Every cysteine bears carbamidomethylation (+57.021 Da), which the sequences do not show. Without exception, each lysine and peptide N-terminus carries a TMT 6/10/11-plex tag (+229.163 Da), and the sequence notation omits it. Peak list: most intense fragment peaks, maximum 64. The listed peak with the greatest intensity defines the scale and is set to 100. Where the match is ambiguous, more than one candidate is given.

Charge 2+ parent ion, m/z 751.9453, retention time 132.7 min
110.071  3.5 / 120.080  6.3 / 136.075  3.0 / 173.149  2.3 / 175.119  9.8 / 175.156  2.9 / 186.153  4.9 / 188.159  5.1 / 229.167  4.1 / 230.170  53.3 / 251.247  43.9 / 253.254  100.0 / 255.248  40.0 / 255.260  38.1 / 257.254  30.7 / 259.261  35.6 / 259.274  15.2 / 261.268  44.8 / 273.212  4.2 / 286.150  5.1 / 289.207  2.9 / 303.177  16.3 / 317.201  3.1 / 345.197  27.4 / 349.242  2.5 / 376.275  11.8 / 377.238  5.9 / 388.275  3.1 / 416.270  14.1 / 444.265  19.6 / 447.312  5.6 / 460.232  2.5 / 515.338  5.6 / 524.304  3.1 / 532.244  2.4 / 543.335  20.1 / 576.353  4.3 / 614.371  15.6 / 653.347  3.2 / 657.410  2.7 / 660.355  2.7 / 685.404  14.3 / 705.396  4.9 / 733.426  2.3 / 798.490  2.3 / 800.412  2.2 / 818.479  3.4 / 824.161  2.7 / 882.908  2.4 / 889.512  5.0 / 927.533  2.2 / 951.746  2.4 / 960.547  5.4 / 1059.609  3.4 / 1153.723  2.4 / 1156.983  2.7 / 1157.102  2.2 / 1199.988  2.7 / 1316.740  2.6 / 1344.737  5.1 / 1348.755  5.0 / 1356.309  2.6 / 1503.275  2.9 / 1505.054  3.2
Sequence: DVVAALEEAK
Est. probability: 99%
Chemical formula: C61[13C]8H117N13[15N]2O21 | Theoretical neutral mass: 1501.8758 Da | Share of listed intensity explained: 31% | Bonds covered: 9 of 9 | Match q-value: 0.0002
Explained peaks:
230.170	tag ion
317.201	a1
345.197	b1
376.275	y1
416.270	a2
444.265	b2
447.312	y2
515.338	a3
543.335	b3
576.353	y3
614.371	b4
657.410	a5
685.404	b5
705.396	y4
798.490	b6
818.479	y5
889.512	y6
927.533	b7
960.547	y7

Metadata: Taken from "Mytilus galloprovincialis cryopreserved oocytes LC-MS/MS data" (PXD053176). Organism(s): Mytilus galloprovincialis. Experimental condition: material: oocytes; multiplexed conditions: seawater control, DMSO 1.5 M, ethylene glycol 1.5 M, each cryoprotectant with flash freezing or monitored slow freezing; fraction: 3. The protease here was trypsin. The spectra were recorded on LTQ Orbitrap Elite.